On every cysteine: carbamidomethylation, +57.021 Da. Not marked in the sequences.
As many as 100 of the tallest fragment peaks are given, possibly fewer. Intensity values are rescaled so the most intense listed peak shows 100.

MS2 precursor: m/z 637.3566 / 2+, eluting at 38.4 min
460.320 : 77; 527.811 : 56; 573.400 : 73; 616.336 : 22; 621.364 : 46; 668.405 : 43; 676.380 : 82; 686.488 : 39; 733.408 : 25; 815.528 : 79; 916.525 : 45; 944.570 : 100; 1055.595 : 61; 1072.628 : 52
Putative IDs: {"SNQEEIISLLK": "99%"}
Formula: C55H96N14O20; Calculated monoisotopic mass: 1272.6925 Da; Precursor mass error: +4.8 ppm; Share of listed intensity explained: 67%; Bond coverage: 6 of 10; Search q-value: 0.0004; Precursor neutral mass: 1272.699 Da; Stretches of unproven order: S1-N2, S8-K11
Assigned peaks: 460.320 (y4), 573.400 (y5), 686.488 (y6), 815.528 (y7), 944.570 (y8), 1072.628 (y9), 1055.595 (y9-NH3), 527.811 (y9-H2O 2+)

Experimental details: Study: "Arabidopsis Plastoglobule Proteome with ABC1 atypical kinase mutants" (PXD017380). Sample from Arabidopsis thaliana. The digesting enzyme was trypsin. The experiment used Q Exactive as its mass spectrometer.